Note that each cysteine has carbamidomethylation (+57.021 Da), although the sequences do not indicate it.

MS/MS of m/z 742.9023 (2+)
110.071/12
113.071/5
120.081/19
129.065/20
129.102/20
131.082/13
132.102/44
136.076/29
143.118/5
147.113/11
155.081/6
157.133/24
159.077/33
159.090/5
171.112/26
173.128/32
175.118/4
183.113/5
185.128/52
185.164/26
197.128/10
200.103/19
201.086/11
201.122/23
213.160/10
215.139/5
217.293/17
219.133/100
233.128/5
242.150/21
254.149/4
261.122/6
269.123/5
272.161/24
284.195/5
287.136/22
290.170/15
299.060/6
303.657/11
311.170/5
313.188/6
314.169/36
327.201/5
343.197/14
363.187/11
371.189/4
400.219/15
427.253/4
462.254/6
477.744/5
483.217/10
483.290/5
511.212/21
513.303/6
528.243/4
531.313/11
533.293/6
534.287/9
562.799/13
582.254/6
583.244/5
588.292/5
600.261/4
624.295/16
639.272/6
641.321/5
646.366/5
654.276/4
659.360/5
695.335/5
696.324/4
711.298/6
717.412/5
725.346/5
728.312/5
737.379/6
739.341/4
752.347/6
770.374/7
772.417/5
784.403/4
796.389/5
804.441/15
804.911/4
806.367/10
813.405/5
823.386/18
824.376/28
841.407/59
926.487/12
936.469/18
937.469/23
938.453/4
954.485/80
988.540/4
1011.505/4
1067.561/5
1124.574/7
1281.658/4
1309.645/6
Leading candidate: IAELGNDAGIIGAASL - 0.98
Molecular formula: C64H109N17O23 | Calculated monoisotopic mass: 1483.7882 Da | Precursor error: +1.2 ppm | Share of listed intensity explained: 60% | Bond coverage: 9 of 15 | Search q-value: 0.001 | Protein match: Glucokinase (IGS65_005220, A0AAX1JZK8) | Protein's organism: Streptococcus mutans | Cleavage: one end was not made by the enzyme
Annotation: {"132.102": "y1", "219.133": "y2", "290.170": "y3", "531.313": "y6", "185.128": "b2", "314.169": "b3", "427.253": "b4", "841.407": "b9", "954.485": "b10", "1067.561": "b11", "201.122": "y2-H2O", "272.161": "y3-H2O", "343.197": "y4-H2O", "400.219": "y5-H2O", "513.303": "y6-H2O", "695.335": "b7-H2O", "696.324": "b7-NH3", "823.386": "b9-H2O", "824.376": "b9-NH3", "936.469": "b10-H2O", "937.469": "b10-NH3", "157.133": "a2", "813.405": "a9", "926.487": "a10", "129.065": "int. AG", "131.082": "int. AS-CO", "143.118": "int. LG-CO", "159.077": "int. AS", "171.112": "int. LG", "200.103": "int. GAA", "201.086": "int. AE", "242.150": "int. AGI", "284.195": "int. GII", "287.136": "int. GAAS", "313.188": "int. IGAA", "371.189": "int. AELG"}

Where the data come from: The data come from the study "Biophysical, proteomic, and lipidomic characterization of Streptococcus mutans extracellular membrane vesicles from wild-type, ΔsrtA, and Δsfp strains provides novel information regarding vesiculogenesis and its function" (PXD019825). Sample organism: Streptococcus mutans serotype C. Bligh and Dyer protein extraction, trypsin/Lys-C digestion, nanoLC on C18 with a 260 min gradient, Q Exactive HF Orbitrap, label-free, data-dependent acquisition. Sample details: material: cytoplasmic membrane; medium: Terleckyj defined medium; genotype: wild type. Proteins were subjected to digestion with trypsin. The mass spectrometer was Q Exactive HF.